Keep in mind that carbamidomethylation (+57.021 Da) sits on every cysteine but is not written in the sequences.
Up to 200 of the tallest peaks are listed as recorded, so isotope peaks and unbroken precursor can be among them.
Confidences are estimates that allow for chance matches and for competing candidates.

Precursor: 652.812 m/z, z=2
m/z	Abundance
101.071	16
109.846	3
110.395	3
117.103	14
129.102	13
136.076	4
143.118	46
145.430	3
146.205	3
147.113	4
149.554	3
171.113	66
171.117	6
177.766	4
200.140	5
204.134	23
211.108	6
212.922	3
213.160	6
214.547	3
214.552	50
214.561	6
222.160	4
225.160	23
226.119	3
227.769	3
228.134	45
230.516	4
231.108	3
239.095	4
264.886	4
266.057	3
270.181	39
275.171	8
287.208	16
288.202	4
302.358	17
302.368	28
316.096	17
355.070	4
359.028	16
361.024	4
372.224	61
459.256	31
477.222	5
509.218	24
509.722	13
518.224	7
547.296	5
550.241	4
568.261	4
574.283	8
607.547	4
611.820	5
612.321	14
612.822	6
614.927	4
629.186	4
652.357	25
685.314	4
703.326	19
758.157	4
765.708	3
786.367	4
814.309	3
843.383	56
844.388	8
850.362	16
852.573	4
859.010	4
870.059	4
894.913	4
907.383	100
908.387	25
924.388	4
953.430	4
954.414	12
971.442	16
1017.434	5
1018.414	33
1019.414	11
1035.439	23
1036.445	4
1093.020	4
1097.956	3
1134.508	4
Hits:
1) GLVQGM(ox)EDSPAGK	99%
Modified residues: oxidation on M6; Calculated mass: 1303.6078 Da; Matched intensity: 65%; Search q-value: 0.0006; Organism: Legionella pneumophila; Observed mass: 1303.609 Da; Order taken from the database: G1-L2
Peaks accounted for:
907.383  y9+
171.113  b2+
372.224  y4+
843.383  y9-CH4SO+
143.118  a2+
228.134  int(VQ)
270.181  b3+
1018.414  y10-NH3+
459.256  y5+
908.387  y9+ M+1
509.218  y10-H2O++
204.134  y2+
1035.439  y10+
703.326  y7+
101.071  imm. Q
971.442  y10-CH4SO+
850.362  y8+
509.722  y10-H2O++ M+1
129.102  y1-H2O+
1019.414  y10-NH3+ M+1
574.283  y6+
844.388  y9-CH4SO+ M+1
275.171  y3+
518.224  y10++
213.160  int(LV)
1017.434  y10-H2O+
200.140  int(VQ-CO)
147.113  y1+
786.367  y8-CH4SO+
685.314  y7-H2O+
1134.508  y11+
1036.445  y10+ M+1
226.119  int(PAG)

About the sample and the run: Source organism: Legionella pneumophila. Peptides were generated by digestion with trypsin. The fragmentation method was HCD, and the measurements were made on Q Exactive.